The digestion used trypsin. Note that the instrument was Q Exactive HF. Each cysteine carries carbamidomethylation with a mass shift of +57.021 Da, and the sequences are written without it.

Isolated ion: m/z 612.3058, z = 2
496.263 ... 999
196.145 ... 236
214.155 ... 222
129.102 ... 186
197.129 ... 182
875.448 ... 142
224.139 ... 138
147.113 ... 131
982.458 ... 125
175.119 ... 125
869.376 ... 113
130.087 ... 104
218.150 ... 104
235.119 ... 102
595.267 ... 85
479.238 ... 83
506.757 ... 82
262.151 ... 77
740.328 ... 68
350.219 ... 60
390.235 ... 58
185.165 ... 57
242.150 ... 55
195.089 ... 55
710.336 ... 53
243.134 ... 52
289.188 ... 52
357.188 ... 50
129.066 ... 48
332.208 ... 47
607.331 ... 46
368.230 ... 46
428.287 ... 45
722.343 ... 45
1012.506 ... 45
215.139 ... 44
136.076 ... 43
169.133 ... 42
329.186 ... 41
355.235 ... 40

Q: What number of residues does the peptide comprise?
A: Residue count: 10.

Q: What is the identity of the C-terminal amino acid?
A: Arginine, symbol R.

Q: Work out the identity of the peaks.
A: 496.263 -> y4, 214.155 -> a2, 224.139 -> b2-H2O, 982.458 -> y8, 175.119 -> y1, 869.376 -> y7, 235.119 -> int PH, 479.238 -> y4-NH3, 262.151 -> y2, 740.328 -> y6, 242.150 -> b2, 710.336 -> b6-H2O, 243.134 -> int LE, 215.139 -> int LE-CO, 355.235 -> b3

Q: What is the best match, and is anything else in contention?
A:
1. QLLEEDPHSR	secure, 99%
Probable second peptide in the scan: LVHGEEGLTAAK, charge 2, m/z 612.83; its peaks: 147.113 -> y1, 218.150 -> y2, 289.188 -> y3, 350.219 -> b3, 390.235 -> y4, 722.343 -> b7, 875.448 -> y9, 1012.506 -> y10